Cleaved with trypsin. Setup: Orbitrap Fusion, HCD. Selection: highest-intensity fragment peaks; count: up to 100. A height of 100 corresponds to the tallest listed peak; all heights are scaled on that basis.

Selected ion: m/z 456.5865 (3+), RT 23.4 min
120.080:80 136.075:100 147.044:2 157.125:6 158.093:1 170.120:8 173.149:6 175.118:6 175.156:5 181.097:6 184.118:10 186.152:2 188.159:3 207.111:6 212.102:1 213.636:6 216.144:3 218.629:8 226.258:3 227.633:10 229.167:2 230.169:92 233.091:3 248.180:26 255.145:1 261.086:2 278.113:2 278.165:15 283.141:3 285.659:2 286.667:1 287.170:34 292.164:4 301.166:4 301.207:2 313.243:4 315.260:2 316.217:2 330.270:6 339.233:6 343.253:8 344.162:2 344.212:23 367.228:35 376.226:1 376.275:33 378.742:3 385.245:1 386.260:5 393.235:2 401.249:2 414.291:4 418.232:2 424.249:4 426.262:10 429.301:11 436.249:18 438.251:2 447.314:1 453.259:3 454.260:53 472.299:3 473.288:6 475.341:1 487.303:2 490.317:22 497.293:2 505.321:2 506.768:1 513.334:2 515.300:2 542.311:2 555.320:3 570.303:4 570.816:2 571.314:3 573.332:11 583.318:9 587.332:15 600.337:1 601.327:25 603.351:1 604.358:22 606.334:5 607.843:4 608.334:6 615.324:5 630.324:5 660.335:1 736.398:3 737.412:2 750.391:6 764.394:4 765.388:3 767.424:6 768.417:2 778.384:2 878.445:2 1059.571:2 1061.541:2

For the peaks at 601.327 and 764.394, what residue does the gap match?
The interval measures 163.067 and matches tyrosine (Y), residue mass 163.063.

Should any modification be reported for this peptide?
Yes, the following: a TMT 6/10/11-plex tag on the N-terminus and a TMT 6/10/11-plex tag on K7.

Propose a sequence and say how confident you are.
[TMT6plex]-HSFYNNK[TMT6plex]
Conf.: very strong, 99%

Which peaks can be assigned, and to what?
120.080 = Imm-F, 136.075 = Imm-Y, 184.118 = b1++, 218.629 = b2-H2O++, 227.633 = b2++, 230.169 = tag ion, 278.113 = int(YN), 292.164 = b3-H2O++, 301.166 = b3++, 339.233 = a1, 367.228 = b1, 376.275 = y1, 426.262 = a2, 436.249 = b2-H2O, 454.260 = b2, 473.288 = y2-NH3, 490.317 = y2, 573.332 = a3, 583.318 = b3-H2O, 587.332 = y3-NH3, 601.327 = b3, 604.358 = y3, 736.398 = a4, 750.391 = y4-NH3, 764.394 = b4, 767.424 = y4

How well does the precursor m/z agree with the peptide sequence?
By calculation the m/z is 456.5873, which means an error of -1.6 ppm.

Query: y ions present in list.
y1, y2, y3 and y4.

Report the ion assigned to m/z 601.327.
The peak at m/z 601.327 is assigned to b3, which represents the first 3 residues (HSF), charge 1+.

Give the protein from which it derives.
Zinc finger CCCH domain-containing protein 7B (ZC3H7B, Q9UGR2), residues 583 to 589.